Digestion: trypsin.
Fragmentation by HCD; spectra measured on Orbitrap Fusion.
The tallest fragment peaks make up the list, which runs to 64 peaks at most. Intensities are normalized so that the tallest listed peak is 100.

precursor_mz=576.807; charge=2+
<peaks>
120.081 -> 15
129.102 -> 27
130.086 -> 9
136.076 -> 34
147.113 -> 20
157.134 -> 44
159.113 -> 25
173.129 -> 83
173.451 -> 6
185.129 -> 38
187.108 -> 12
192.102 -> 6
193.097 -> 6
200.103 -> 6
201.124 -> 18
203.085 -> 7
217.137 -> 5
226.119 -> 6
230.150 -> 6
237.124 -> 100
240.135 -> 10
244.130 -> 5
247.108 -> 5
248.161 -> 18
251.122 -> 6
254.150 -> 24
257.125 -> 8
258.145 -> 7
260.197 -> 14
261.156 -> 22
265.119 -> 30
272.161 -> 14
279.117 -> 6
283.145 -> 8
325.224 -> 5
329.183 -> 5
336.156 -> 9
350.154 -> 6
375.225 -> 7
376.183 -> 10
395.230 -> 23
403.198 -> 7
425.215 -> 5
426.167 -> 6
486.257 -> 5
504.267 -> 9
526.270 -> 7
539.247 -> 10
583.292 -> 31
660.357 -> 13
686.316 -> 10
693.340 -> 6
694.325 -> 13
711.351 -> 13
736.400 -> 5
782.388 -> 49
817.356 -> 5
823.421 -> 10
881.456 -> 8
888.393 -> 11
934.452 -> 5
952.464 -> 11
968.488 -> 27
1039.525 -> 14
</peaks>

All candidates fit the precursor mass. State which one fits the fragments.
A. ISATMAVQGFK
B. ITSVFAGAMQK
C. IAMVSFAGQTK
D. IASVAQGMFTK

It is D, IASVAQGMFTK. Matching b and y ions: 5 for A, 2 for B, 5 for C and 12 for D.

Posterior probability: 99%
Fragment ions: F immonium (120.081) | y1-H2O (129.102) | y1-NH3 (130.086) | y1 (147.113) | a2 (157.134) | b2 (185.129) | y2-H2O (230.150) | int(ASV-H2O) (240.135) | y2 (248.161) | b3-H2O (254.150) | int(AQG) (257.125) | int(ASV) (258.145) | b3 (272.161) | y5-H2O++ (283.145) | int(ASVA) (329.183) | y3 (395.230) | y4 (526.270) | y5 (583.292) | y6-H2O (693.340) | y6-NH3 (694.325) | y6 (711.351) | y7 (782.388) | y8 (881.456) | y9 (968.488) | y10 (1039.525)
Apparently also in the isolation window: TYAMFYDNK/2 at m/z 576.76, with y2 (261.156) | b2 (265.119) | b3 (336.156) | y3 (376.183) | y4 (539.247) | y5 (686.316) | y6 (817.356) | y7 (888.393)